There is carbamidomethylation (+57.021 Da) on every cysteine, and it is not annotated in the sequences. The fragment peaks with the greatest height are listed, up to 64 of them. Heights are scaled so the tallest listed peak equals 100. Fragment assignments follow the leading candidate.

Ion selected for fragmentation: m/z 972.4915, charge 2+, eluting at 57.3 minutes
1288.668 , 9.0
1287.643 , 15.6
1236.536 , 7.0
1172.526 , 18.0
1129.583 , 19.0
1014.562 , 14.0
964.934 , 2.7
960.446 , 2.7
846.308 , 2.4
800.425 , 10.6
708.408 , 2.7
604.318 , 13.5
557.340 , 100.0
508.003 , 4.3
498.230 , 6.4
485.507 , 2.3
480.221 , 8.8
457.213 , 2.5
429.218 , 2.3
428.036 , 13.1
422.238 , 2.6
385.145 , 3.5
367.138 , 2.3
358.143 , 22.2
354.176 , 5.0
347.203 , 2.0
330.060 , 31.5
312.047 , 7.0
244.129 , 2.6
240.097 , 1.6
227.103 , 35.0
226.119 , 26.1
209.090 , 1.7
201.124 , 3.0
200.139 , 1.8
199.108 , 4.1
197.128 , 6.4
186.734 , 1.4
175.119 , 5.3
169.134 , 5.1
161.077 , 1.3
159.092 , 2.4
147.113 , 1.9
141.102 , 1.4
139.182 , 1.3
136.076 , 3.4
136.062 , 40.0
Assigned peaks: [(175.119, "y1 +R"), (347.203, "y3 +TA"), (557.340, "y5 +PI"), (800.425, "y8 +AGD"), (1014.562, "y10 +TL"), (1129.583, "y11 +D"), (1287.643, "y13 +SA"), (201.124, "b2 +LS"), (358.143, "int PEM"), (457.213, "int PEMV")]
Peptide call: LSPEMVSADTLAGDPITAR
How sure: 0.90
Alternatives: none close
Modified residues: none | Theoretical neutral mass: 1942.9670 Da | Mass error: +0.7 ppm | Matched intensity: 41% | Bond coverage: 8 of 18 | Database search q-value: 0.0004 | Residues whose order the peaks leave open: L1-S2, P3-V6, S7-A8, T10-L11, A12-D14, P15-I16, T17-A18

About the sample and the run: Runs appear to be phosphoproteomic analyses (HAMMOC phosphopeptide enrichment) of Klebsiella pneumoniae and a magA-related sample. Digest: trypsin.